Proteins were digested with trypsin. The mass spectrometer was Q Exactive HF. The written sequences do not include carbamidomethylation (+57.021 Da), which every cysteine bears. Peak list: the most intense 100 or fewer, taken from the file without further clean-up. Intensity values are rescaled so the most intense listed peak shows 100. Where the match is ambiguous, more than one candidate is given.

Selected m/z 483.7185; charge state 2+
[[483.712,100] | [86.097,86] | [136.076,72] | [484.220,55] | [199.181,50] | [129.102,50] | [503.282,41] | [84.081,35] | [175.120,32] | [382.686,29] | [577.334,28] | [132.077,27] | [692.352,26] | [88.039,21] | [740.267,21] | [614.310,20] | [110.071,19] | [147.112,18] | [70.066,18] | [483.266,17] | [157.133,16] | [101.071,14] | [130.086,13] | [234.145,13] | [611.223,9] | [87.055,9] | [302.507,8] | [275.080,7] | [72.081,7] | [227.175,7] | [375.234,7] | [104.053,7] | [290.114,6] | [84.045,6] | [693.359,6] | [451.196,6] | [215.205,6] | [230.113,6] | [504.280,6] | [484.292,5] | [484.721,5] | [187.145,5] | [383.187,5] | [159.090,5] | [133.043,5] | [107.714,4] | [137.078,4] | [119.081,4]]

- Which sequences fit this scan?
  NCDTTSLR [fairly high]

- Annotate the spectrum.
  {"86.097": "imm(L/I)", "87.055": "a1", "88.039": "imm(D)", "133.043": "imm(C(cam))", "175.120": "y1", "275.080": "b2", "375.234": "y3", "577.334": "y5", "692.352": "y6", "693.359": "y6 isotope"}

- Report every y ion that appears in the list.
  y1, y3, y5 and y6.

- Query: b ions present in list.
  b2.